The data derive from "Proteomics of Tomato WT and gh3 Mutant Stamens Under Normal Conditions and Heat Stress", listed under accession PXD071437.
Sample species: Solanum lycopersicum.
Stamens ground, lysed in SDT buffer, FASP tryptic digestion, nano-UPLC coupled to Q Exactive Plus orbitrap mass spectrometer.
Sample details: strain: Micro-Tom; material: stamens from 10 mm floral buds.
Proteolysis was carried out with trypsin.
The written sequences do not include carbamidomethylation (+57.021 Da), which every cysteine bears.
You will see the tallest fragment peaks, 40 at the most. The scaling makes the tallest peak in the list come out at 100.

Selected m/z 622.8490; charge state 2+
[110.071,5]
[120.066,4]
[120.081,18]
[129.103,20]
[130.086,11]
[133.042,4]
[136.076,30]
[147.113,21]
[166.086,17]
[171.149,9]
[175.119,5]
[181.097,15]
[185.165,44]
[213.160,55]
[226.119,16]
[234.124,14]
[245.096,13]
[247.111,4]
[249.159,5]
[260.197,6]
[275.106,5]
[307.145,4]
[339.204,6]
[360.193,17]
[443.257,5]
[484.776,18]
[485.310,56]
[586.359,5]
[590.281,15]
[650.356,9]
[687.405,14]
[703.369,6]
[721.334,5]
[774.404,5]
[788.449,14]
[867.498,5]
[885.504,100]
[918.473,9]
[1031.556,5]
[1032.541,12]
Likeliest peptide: IVM(+15.99)PTTTPQIK
Confidence: high, 99%
Next best: none
Formula: C55H97N13O17S
Theoretical neutral mass: 1243.6846 Da
Precursor mass error: -0.9 ppm
Matched intensity: 67%
Bonds covered: 8 of 10
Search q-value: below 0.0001
Source protein: Threonine dehydratase 2 biosynthetic, chloroplastic (TD2, P25306)
Position in protein: 188-198
Organism: Solanum lycopersicum
Order not shown by the fragments: I1-V2, P8-Q9
Peak labels: 129.103: y1-H2O, 130.086: y1-NH3, 147.113: y1, 185.165: a2, 213.160: b2, 226.119: int. PQ, 245.096: int. M(+15.99)P, 247.111: int. VM(+15.99), 260.197: y2, 339.204: int. PQI, 360.193: b3, 443.257: y8^2, 485.310: y4, 586.359: y5, 687.405: y6, 788.449: y7, 867.498: y8-H2O, 885.504: y8, 1032.541: y9